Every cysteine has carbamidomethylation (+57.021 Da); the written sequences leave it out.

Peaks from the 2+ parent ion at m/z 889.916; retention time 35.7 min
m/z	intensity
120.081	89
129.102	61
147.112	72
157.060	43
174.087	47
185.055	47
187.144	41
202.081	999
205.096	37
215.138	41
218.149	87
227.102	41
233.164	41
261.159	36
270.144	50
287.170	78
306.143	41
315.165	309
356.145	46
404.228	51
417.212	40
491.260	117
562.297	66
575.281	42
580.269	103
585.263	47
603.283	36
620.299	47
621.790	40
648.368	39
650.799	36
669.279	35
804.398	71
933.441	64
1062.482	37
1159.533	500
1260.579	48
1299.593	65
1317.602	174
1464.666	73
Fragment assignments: 147.112 is y1 +K, 218.149 is y2 +A, 404.228 is y3 +W, 491.260 is y4 +S, 562.297 is y5 +A, 804.398 is y7 +NQ, 933.441 is y8 +E, 1062.482 is y9 +E, 1159.533 is y10 +P, 580.269 is y10^2, 1260.579 is y11 +T, 1317.602 is y12 +G, 1464.666 is y13 +F, 202.081 is b2 +SN, 315.165 is b3 +I, 620.299 is b6 +FGT, 129.102 is y1-H2O, 621.790 is y11-H2O^2, 1299.593 is y12-H2O, 185.055 is b2-NH3, 174.087 is a2, 287.170 is a3, 205.096 is internal FG, 227.102 is internal PE, 233.164 is internal IF-CO, 261.159 is internal IF, 306.143 is internal FGT, 356.145 is internal PEE, 669.279 is internal PEENQA, 120.081 is immonium F
Putative peptide: SNIFGTPEENQASWAK
Probability: 0.99
Next best: n/a
Mods: none
Bonds covered: 13 of 15
Neutral mass: 1777.817 Da

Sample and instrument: The specimen is from Homo sapiens. Fragmentation mode: HCD.